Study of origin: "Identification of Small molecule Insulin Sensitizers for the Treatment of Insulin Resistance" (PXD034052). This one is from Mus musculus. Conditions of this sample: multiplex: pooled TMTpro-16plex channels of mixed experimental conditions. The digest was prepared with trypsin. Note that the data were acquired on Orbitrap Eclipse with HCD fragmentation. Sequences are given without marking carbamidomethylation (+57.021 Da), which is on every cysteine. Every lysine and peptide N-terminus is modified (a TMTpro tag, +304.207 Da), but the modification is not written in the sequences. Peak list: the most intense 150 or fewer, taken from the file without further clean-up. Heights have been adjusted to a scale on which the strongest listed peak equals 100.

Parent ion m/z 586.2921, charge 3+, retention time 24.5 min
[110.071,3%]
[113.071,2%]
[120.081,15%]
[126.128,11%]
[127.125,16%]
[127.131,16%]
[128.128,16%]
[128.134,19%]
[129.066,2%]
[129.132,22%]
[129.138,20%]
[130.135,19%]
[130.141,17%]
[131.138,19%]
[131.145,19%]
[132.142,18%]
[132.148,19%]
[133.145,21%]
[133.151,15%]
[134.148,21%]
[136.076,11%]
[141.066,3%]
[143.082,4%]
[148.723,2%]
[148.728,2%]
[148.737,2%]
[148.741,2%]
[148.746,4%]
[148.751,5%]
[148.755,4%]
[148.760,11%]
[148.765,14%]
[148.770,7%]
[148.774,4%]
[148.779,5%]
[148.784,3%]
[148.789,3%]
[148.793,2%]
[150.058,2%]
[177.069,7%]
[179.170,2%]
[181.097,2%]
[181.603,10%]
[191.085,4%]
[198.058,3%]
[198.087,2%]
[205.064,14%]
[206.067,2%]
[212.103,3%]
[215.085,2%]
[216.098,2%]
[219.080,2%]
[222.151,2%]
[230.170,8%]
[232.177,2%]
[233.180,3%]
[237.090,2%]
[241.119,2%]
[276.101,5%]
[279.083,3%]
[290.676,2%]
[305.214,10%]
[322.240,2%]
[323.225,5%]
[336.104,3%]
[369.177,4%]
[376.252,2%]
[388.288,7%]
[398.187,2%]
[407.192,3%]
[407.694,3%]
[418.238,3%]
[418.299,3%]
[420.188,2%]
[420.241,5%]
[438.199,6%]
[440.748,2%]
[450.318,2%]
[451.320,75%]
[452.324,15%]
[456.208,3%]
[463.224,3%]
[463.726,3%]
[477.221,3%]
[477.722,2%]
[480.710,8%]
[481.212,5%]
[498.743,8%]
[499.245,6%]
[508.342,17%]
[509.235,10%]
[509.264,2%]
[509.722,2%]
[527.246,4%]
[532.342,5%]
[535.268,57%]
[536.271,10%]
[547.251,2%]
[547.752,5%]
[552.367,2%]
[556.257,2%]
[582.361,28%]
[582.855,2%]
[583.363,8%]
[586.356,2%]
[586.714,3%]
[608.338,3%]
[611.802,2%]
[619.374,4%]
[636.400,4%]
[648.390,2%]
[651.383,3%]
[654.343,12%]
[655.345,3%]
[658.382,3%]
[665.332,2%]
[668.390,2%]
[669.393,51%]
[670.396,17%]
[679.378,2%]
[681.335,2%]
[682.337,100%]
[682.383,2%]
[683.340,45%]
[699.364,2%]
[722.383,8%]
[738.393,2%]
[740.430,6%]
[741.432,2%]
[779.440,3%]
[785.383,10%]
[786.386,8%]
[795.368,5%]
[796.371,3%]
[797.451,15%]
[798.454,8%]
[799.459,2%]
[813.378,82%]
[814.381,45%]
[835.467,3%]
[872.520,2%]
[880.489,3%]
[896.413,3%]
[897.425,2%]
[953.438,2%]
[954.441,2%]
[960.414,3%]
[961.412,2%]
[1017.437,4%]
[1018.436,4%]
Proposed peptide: DDFMM[Oxidation]GASMK
How sure: 99%
Formula: C62[13C]14H123N13[15N]4O23S3
Precursor error: +3.1 ppm
Matched intensity: 76%
Organism: Mus musculus
Observed mass: 1755.854 Da
Order taken from the database: none
Fragment ions: b(3) 682.337, b(4) 813.378, y(1) 451.320, b(2) 535.268, y(3) 669.393, b(3) M+1 683.340, b(4) M+1 814.381, y(2) 582.361, tag reporter 129.132, tag reporter 134.148, tag reporter 133.145, tag reporter 129.138, tag reporter 128.134, tag reporter 132.148, tag reporter 130.135, tag reporter 131.145, tag reporter 131.138, tag reporter 132.142, tag reporter 130.141, y(3) M+1 670.396, tag reporter 128.128, tag reporter 127.125, tag reporter 127.131, tag reporter 133.151, y(5) 797.451, imm(F) 120.081, y(1) M+1 452.324, int(M[Oxidation]G) 205.064, a(3) 654.343, tag reporter 126.128, a(4) 785.383, intact tag 305.214, b(2) M+1 536.271, y(5) M+1 798.454, a(4) M+1 786.386, y(2) M+1 583.363, int(M[Oxidation]G-CO) 177.069, y(4) 740.430, b(1) 420.241, int(M[Oxidation]GA) 276.101, b(4)-H2O 795.368, b(6) 1017.437, int(SM-CO) 191.085, b(6) M+1 1018.436, b(5) 960.414, a(3) M+1 655.345, y(3)-H2O 651.383, y(5)-H2O 779.440, int(MM[Oxidation]) 279.083, int(MM[Oxidation]G) 336.104, b(4)-H2O M+1 796.371, y(6)-CH4SO 880.489, b(5)-CH4SO 896.413, int(GAS-H2O) 198.087, int(GAS) 216.098, b(6)-CH4SO M+1 954.441, y(8)^2+ 611.802, b(5) M+1 961.412, int(GA) 129.066, y(4) M+1 741.432, b(6)-CH4SO 953.438, int(M[Oxidation]G) M+1 206.067, int(SM) 219.080, y(5) M+2 799.459